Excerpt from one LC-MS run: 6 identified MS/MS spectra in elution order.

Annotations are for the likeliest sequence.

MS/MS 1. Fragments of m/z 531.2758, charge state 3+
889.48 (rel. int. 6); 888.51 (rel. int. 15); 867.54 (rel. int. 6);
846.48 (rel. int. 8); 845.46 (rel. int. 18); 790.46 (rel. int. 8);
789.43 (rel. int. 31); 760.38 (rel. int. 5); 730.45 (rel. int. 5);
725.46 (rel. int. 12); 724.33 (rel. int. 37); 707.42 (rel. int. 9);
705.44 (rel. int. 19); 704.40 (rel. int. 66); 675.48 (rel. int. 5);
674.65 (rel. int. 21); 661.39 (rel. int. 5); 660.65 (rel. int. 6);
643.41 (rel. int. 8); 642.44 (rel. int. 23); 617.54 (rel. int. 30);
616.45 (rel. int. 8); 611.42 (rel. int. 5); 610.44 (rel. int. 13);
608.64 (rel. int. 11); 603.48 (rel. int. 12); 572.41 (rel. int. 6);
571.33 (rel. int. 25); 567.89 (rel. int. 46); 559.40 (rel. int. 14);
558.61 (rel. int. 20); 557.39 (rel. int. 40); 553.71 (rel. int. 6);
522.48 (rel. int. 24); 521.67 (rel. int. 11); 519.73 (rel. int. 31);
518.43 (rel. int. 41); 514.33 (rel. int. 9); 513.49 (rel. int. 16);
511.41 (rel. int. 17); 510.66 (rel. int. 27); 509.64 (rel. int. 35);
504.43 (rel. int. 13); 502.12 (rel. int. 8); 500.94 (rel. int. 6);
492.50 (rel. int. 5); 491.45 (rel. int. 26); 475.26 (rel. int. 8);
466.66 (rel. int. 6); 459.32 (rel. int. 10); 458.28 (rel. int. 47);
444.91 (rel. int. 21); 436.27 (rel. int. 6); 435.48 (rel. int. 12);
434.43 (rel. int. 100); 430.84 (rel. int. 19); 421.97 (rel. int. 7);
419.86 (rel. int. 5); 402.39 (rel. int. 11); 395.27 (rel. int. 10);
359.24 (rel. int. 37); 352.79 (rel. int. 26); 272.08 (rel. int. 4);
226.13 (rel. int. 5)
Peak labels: 272.08 -> y_2 +PR; 359.24 -> y_3 +S; 458.28 -> y_4 +V; 557.39 -> y_5 +V; 704.40 -> y_6 +M(ox); 352.79 -> y_6++; 402.39 -> y_7++ +V; 789.43 -> b_7; 395.27 -> b_7++; 888.51 -> b_8 +V; 444.91 -> b_8++; 518.43 -> b_9++ +M(ox); 617.54 -> b_11++ +VV; 642.44 -> b_6-H2O; 643.41 -> b_6-H2O iso1; 705.44 -> y_6 iso1; 790.46 -> b_7 iso1; 889.48 -> b_8 iso1
Interpretation: KTQTSNEVM(ox)VVSPR, probability 99%
Molecular formula: C65H114N20O24S | Mass error: +1.3 ppm | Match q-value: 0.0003

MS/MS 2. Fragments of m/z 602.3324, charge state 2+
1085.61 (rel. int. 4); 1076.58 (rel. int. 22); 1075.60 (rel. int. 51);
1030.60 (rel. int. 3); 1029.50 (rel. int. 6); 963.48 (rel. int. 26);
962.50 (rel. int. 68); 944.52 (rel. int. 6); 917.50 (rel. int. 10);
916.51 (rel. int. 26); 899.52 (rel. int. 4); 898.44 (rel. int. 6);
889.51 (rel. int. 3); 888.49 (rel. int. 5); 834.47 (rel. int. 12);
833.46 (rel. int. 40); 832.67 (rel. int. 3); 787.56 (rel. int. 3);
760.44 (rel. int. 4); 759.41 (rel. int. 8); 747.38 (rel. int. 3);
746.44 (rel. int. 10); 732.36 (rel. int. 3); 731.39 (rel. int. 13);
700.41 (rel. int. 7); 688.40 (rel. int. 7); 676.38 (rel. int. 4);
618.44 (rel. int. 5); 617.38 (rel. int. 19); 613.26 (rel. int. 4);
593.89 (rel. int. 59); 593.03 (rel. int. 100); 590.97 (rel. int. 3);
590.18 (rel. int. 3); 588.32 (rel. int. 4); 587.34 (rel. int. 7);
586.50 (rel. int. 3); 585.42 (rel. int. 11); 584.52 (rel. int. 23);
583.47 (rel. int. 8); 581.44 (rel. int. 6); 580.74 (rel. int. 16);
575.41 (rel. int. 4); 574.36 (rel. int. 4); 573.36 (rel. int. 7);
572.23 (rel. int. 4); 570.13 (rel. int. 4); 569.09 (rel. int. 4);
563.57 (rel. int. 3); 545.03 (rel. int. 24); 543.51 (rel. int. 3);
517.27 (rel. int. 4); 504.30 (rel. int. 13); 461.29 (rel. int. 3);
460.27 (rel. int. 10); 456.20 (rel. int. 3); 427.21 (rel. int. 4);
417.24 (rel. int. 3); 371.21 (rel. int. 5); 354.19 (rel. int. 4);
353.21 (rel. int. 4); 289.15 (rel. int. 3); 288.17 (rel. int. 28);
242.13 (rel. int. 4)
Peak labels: 288.17 -> y_2 +LR; 417.24 -> y_3 +E; 504.30 -> y_4 +S; 617.38 -> y_5 +L; 746.44 -> y_6 +E; 833.46 -> y_7 +S; 962.50 -> y_8 +E; 1075.60 -> y_9 +L; 242.13 -> b_2 +KL; 371.21 -> b_3 +E; 587.34 -> b_5 +SE; 700.41 -> b_6 +L; 787.56 -> b_7 +S; 916.51 -> b_8 +E; 1029.50 -> b_9 +L; 944.52 -> y_8-H2O; 353.21 -> b_3-H2O; 898.44 -> b_8-H2O; 759.41 -> a_7; 888.49 -> a_8; 593.03 -> prec-H2O++; 618.44 -> y_5 iso1; 747.38 -> y_6 iso1; 834.47 -> y_7 iso1; 917.50 -> b_8 iso1; 963.48 -> y_8 iso1; 1030.60 -> b_9 iso1; 1076.58 -> y_9 iso1
Interpretation: KLESELSELR, probability 99%
Molecular formula: C51H90N14O19 | Mass error: -0.3 ppm | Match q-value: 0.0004

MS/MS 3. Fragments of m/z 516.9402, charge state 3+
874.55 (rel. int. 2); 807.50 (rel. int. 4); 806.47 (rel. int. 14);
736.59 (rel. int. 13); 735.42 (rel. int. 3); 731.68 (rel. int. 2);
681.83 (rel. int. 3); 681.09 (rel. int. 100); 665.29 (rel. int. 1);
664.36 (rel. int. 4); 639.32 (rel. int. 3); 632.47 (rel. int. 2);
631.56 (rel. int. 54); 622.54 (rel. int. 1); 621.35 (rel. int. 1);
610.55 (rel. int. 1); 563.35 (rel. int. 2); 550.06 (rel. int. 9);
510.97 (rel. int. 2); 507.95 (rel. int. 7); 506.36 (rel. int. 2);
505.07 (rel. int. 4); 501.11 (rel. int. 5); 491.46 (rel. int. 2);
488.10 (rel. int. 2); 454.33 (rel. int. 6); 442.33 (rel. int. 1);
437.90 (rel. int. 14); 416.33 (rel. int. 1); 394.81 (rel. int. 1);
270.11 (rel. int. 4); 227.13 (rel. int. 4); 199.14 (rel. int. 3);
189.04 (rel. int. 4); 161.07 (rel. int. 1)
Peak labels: 874.55 -> y_8; 437.90 -> y_8++; 506.36 -> y_9++ +H; 550.06 -> y_10++ +S; 631.56 -> y_11++ +Y; 681.09 -> y_12++ +V; 454.33 -> y_12+++; 189.04 -> b_2 +ST; 270.11 -> b_3-H2O
Interpretation: STVYSHPEGVVVFK, probability 90%
Molecular formula: C72H109N17O21 | Mass error: +0.2 ppm | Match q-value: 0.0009

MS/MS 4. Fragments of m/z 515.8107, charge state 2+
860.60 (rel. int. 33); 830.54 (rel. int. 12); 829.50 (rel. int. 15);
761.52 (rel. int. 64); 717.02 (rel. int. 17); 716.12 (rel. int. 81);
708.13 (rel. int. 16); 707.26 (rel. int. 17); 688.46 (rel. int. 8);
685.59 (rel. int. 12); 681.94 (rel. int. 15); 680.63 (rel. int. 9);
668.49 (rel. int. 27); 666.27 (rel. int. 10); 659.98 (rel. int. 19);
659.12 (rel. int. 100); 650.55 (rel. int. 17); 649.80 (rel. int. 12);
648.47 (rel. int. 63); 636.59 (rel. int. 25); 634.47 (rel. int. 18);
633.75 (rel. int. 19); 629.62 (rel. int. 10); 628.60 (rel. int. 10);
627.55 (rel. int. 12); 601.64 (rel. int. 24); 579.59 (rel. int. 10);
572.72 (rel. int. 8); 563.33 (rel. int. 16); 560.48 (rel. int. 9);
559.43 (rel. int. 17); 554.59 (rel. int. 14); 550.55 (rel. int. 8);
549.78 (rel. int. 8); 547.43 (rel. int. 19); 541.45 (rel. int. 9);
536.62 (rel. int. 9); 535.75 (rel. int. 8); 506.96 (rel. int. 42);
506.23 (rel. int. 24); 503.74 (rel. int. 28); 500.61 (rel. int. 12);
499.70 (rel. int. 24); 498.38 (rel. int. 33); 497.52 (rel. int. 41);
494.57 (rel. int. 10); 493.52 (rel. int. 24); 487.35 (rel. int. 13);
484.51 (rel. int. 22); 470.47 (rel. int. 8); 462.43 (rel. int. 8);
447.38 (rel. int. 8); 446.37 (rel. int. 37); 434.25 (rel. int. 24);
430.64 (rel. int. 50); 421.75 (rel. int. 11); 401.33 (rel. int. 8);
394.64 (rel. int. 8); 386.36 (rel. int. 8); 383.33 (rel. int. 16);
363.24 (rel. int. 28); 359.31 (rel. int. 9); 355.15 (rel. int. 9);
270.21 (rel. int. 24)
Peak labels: 363.24 -> y_3 +SEK; 434.25 -> y_4 +A; 547.43 -> y_5 +I; 648.47 -> y_6 +T; 761.52 -> y_7 +I; 860.60 -> y_8 +V; 487.35 -> y_9++ +L; 270.21 -> b_3 +GLV; 383.33 -> b_4 +I; 668.49 -> b_7 +TIA; 506.96 -> prec-H2O++
Interpretation: GLVITIASEK, probability 99%
Molecular formula: C46H83N11O15 | Mass error: -0.2 ppm | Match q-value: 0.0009

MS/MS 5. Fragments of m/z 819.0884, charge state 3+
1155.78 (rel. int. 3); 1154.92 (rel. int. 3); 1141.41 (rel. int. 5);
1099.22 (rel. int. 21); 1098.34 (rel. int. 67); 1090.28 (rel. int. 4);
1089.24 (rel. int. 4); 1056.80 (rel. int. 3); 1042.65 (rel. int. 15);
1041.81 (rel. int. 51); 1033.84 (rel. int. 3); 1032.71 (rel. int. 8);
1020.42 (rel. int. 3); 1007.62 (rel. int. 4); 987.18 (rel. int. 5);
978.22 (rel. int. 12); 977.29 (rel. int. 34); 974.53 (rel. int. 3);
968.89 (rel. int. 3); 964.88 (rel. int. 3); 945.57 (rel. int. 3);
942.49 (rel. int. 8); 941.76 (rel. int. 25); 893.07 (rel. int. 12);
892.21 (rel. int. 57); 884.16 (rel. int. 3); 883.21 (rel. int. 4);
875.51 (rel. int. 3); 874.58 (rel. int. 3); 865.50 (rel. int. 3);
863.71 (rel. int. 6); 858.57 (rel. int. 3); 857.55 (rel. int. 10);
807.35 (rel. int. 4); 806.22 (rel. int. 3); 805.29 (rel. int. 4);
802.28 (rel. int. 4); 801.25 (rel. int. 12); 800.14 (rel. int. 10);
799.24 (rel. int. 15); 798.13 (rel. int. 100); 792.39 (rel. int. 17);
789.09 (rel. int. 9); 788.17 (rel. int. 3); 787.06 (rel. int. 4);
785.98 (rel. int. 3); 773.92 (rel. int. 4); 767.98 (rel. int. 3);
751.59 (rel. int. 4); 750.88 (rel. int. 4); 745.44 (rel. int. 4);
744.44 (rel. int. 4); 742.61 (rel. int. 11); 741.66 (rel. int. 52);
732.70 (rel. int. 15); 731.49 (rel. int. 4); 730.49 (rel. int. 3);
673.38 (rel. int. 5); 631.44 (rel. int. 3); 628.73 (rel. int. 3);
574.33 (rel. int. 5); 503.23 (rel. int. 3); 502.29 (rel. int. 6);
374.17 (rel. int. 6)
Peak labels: 502.29 -> y_4; 631.44 -> y_5 +E; 744.44 -> y_6 +L; 857.55 -> y_7 +L; 741.66 -> y_12++; 892.21 -> y_15++ +GED; 941.76 -> y_16++ +V; 977.29 -> y_17++ +A; 1041.81 -> y_18++ +E; 1098.34 -> y_19++ +L; 374.17 -> b_3 +M(ox)IL; 574.33 -> b_5 +EA; 673.38 -> b_6 +V; 730.49 -> b_7 +G; 974.53 -> b_9 +ED; 732.70 -> y_19+++ or y_12-H2O++; 858.57 -> y_7 iso1
Interpretation: M(ox)ILEAVGEDPKRQDLLETPER, probability 99%
Molecular formula: C104H175N29O37S | Mass error: +0.4 ppm | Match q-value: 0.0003

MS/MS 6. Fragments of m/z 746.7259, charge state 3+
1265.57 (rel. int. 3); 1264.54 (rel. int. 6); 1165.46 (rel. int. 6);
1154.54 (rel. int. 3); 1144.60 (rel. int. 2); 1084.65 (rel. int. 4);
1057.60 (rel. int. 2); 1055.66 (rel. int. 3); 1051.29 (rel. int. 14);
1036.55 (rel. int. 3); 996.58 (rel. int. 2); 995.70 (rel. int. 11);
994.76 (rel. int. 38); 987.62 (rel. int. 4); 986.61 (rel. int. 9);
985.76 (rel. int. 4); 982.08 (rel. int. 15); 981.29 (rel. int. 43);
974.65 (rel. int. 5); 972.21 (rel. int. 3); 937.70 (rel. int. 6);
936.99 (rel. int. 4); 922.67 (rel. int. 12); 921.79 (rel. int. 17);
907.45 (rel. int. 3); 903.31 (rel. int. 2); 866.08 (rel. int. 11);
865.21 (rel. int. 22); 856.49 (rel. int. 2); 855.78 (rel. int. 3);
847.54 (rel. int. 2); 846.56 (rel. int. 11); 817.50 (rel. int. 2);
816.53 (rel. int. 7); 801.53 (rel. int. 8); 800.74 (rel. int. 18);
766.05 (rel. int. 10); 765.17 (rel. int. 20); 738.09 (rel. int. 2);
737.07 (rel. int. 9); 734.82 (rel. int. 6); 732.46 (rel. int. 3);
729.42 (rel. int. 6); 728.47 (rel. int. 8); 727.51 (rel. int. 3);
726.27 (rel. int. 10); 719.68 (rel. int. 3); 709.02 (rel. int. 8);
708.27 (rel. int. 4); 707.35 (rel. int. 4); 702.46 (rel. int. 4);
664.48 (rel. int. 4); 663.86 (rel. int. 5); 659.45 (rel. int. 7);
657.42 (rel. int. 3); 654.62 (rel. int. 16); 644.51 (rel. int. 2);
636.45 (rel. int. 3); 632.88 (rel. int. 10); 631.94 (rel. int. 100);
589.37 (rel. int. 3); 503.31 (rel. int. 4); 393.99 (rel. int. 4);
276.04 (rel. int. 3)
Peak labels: 644.51 -> y_6; 846.56 -> y_8 +TT; 974.65 -> y_9 +K; 936.99 -> y_16++; 994.76 -> y_17++ +D; 1051.29 -> y_18++ +L; 907.45 -> b_7; 1036.55 -> b_8 +E; 1165.46 -> b_9 +E; 1264.54 -> b_10 +V; 728.47 -> y_7-NH3; 726.27 -> b_6-H2O; 847.54 -> y_8 iso1; 1265.57 -> b_10 iso1
Interpretation: HLDYNTYEEVKTTLLLTGK, probability 99%
Molecular formula: C101H160N24O33 | Mass error: -0.9 ppm | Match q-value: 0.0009

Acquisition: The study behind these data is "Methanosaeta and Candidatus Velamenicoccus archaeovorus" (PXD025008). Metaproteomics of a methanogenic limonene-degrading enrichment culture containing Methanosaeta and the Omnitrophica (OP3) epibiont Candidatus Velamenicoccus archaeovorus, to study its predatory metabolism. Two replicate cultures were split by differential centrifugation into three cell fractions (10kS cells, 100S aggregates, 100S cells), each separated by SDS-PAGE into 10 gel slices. Proteins were digested with trypsin. These are CID spectra acquired on LTQ Orbitrap Velos. Expect fragment mass errors of up to 0.5 m/z.